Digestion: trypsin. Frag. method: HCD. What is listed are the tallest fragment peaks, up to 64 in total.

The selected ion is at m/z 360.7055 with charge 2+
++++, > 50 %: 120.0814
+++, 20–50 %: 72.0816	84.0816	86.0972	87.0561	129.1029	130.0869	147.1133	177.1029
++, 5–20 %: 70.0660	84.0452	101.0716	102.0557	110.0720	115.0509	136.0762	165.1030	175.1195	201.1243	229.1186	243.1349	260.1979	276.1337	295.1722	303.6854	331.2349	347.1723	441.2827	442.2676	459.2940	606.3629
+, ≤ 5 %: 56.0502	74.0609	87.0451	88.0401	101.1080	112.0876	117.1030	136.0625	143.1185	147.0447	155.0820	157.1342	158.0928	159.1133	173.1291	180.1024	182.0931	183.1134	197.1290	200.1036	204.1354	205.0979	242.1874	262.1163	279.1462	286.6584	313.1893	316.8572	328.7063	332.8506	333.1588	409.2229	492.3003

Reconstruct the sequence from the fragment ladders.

With a charge of 2+, the precursor at m/z 360.7055 amounts to 719.396 Da as a neutral molecule.

y ions, from the C-terminus, starting at water plus a proton (19.018):
y1 147.1133: +128.0955 = K
y2 260.1979: +113.0846 = L/I
y3 331.2349: +71.0370 = A
y4 459.2940: +128.0591 = Q
y5 606.3629: +147.0689 = F
Delta mass, final y ion to intact peptide (MH+): 114.04 = a mass that would fit N, or G + G

b-ion series, N-terminus onward, starting at 1.007 (a proton):
b ion 115.0509: +114.0436 = a mass that would fit N, or G + G
b ion 262.1163: +147.0654 = F

Putting the steps together: {114.0436}FQALK. This is not a full sequence. L is written for L/I.

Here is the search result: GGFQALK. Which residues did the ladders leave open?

114.0436 = GG (calculated 114.043)
Whole peptide: calculated 719.397 Da, measured 719.396.

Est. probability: 0.95
Annotation:
- 84.0452: imm(Q-NH3)
- 84.0816: imm(K-NH3)
- 86.0972: imm(L/I)
- 87.0561: a2
- 101.0716: imm(Q)
- 101.1080: imm(K)
- 115.0509: b2
- 120.0814: imm(F)
- 129.1029: y1-H2O
- 130.0869: y1-NH3
- 147.1133: y1
- 177.1029: GF-CO internal
- 200.1036: QA internal
- 205.0979: GF internal
- 242.1874: y2-H2O
- 260.1979: y2
- 262.1163: b3
- 276.1337: FQ internal
- 295.1722: y5-NH3++
- 303.6854: y5++
- 313.1893: QAL internal
- 331.2349: y3
- 333.1588: GFQ internal
- 347.1723: FQA internal
- 441.2827: y4-H2O
- 442.2676: y4-NH3
- 459.2940: y4
- 606.3629: y5